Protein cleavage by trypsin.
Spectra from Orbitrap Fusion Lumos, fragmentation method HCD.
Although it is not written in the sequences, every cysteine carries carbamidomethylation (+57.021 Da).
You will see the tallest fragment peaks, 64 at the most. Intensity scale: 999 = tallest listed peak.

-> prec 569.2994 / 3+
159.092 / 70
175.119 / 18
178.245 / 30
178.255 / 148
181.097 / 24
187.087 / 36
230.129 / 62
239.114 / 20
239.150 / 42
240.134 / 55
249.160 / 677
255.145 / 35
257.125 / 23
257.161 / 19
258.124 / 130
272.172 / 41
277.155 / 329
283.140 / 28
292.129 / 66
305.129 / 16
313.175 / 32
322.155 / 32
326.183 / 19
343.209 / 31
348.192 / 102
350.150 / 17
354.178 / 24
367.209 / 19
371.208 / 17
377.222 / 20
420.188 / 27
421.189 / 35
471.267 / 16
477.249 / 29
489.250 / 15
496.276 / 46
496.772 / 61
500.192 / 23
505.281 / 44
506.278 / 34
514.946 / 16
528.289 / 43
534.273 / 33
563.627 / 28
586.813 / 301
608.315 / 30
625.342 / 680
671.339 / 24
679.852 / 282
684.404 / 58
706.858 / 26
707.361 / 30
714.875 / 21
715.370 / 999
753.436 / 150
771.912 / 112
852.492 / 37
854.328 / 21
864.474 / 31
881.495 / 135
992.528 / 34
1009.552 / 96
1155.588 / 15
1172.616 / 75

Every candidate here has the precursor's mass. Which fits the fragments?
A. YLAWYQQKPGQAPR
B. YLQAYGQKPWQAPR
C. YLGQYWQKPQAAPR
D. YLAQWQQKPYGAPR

Option: A; peptide: YLAWYQQKPGQAPR. Matched b and y ions: 20 for A, 7 for B, 7 for C and 8 for D.

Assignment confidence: confident, 99%
Ion assignments: 159.092: immonium W, 175.119: y1, 230.129: internal-AW-CO, 249.160: a2, 255.145: y2-NH3, 257.125: internal-QQ, 257.161: internal-QK, 258.124: internal-AW, 272.172: y2, 277.155: b2, 283.140: internal-PGQ, 292.129: internal-YQ, 313.175: y6^2, 322.155: internal-WY-CO, 326.183: y3-NH3, 343.209: y3, 348.192: b3, 350.150: internal-WY, 354.178: internal-PGQA, 371.208: internal-LAW, 377.222: y7^2, 420.188: internal-YQQ, 421.189: internal-AWY, 471.267: y4, 477.249: y12^3, 496.772: y9-NH3^2, 505.281: y9^2, 506.278: a4, 514.946: y13^3, 528.289: y5, 534.273: b4, 563.627: prec-NH3^3, 586.813: y10^2, 608.315: y6-NH3, 625.342: y6, 671.339: y11-NH3^2, 679.852: y11^2, 706.858: y12-NH3^2, 707.361: y12-NH3^2 isotope, 715.370: y12^2, 753.436: y7, 771.912: y13^2, 864.474: y8-NH3, 881.495: y8, 992.528: y9-NH3, 1009.552: y9, 1155.588: y10-NH3, 1172.616: y10